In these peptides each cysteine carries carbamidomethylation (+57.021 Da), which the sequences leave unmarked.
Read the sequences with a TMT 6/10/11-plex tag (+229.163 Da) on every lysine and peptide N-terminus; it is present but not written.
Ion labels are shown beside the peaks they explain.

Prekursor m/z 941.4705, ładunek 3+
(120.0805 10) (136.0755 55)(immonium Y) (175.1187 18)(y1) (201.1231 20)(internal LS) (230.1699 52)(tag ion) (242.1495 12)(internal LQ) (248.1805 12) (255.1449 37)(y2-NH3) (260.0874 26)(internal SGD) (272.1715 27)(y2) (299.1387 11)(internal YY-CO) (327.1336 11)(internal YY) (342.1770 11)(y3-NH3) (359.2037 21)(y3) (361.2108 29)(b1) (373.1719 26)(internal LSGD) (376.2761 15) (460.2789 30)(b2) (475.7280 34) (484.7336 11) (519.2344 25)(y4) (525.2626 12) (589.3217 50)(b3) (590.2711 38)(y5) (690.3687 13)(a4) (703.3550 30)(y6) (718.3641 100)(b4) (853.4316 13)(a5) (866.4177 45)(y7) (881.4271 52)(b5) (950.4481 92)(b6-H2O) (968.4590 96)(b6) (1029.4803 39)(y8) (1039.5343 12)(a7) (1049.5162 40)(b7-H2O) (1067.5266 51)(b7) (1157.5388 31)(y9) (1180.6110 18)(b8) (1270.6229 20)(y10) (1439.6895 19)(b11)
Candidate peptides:
1. MVEEYSVLSGDILQYYLACSPR [0.99]
Mods: only the fixed ones
Calculated monoisotopic mass: 2821.3869 Da
Error: +1.0 ppm
Cleavages seen: 19 of 21
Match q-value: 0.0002
Protein: Protein tweety homolog (Ttyh3, A0A0G2K0W3)
Location: 281-302
Neutral mass: 2821.390 Da

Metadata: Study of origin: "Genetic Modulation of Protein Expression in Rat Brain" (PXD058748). Organism of origin: Rattus norvegicus. Experimental condition: material: whole brain. Enzyme used for proteolysis: trypsin. Spectra were acquired by HCD fragmentation; the instrument was Orbitrap Fusion.